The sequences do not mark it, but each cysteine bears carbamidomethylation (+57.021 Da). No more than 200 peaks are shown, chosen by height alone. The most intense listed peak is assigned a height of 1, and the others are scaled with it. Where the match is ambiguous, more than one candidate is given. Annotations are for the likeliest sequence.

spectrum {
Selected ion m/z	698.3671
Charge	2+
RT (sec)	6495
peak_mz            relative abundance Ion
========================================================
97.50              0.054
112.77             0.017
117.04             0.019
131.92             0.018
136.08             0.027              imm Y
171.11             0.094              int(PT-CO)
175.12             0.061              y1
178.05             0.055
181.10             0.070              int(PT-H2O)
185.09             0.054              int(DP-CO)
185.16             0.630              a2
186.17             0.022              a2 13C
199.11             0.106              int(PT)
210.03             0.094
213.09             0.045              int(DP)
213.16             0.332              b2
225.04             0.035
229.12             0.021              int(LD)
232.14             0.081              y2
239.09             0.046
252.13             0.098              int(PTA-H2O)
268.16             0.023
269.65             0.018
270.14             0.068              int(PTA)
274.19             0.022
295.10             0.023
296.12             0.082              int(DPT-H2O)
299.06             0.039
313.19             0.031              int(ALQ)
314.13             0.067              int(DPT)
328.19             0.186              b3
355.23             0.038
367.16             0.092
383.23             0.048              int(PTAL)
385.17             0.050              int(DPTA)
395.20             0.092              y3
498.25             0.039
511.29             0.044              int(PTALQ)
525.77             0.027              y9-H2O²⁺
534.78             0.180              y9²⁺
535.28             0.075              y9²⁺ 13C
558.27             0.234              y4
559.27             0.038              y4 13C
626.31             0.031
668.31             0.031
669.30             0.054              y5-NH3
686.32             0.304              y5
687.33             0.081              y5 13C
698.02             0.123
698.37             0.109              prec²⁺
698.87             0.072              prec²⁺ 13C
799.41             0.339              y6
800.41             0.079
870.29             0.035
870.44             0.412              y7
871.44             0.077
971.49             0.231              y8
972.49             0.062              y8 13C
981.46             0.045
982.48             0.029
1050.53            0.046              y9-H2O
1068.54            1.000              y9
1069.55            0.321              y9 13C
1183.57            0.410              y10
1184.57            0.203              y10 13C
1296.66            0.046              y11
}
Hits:
  VLDPTALQYYGR, 0.99
Elemental formula: C64H98N16O19
Share of listed intensity explained: 86%
Observed mass: 1394.720 Da
Order not fixed by the main ion series: none

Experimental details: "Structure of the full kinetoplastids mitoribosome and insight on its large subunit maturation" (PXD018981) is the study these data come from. Organisms in this study: Leishmania tarentolae and Trypanosoma cruzi cruzi. Proteins precipitated in cold ammonium acetate/methanol, digested with trypsin, analysed by nanoLC-MS/MS on a Q Exactive Plus with EASY-nanoLC 1000, label-free. Proteins were proteolysed with trypsin.